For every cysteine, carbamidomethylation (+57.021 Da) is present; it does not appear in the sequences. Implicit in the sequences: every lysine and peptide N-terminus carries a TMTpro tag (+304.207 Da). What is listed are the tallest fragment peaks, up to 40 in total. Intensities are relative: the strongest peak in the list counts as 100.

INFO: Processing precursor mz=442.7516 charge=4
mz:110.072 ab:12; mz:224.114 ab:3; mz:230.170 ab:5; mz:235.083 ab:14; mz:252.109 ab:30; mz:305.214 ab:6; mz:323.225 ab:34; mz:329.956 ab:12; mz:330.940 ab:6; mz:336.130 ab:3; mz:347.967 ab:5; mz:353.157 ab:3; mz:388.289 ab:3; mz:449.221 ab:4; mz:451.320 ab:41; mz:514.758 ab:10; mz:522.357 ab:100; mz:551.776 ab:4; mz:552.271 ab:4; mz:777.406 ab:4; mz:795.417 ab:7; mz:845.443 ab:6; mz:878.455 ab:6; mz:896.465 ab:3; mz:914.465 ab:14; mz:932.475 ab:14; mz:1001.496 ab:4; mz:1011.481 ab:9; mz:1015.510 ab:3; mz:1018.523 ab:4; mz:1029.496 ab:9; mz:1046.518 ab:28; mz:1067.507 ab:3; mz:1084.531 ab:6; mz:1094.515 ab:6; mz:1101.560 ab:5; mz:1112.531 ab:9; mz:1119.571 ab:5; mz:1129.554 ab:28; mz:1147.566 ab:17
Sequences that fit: {"NHTSTSNTVAK": "confident"}
Elemental formula: C62[13C]14H128N18[15N]4O25; Calculated monoisotopic mass: 1766.9772 Da; Error: +0.0 ppm; Explained intensity: 60%; Protein: Caveolae-associated protein 2 (CAVIN2, A0A9F2N561); Residues: 105-115; Precursor neutral mass: 1766.977 Da; Stretches of unproven order: N1-T5
Interpreted peaks: 110.072 immonium H; 305.214 whole tag; 451.320 y(1)+; 514.758 b(7)-H2O++; 522.357 y(2)+; 845.443 b(5)+; 914.465 b(6)-H2O+; 932.475 b(6)+; 1018.523 a(7)+; 1029.496 b(7)-NH3+; 1046.518 b(7)+; 1119.571 a(8)+; 1129.554 b(8)-H2O+; 1147.566 b(8)+

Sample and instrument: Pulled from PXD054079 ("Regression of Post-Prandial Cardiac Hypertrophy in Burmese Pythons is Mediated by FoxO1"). The specimen is from Python bivittatus. Digest: trypsin. Acquisition instrument: Q Exactive HF-X. Peaks come from MaxQuant's processed lists, in which most multiply charged fragments are given as 1+.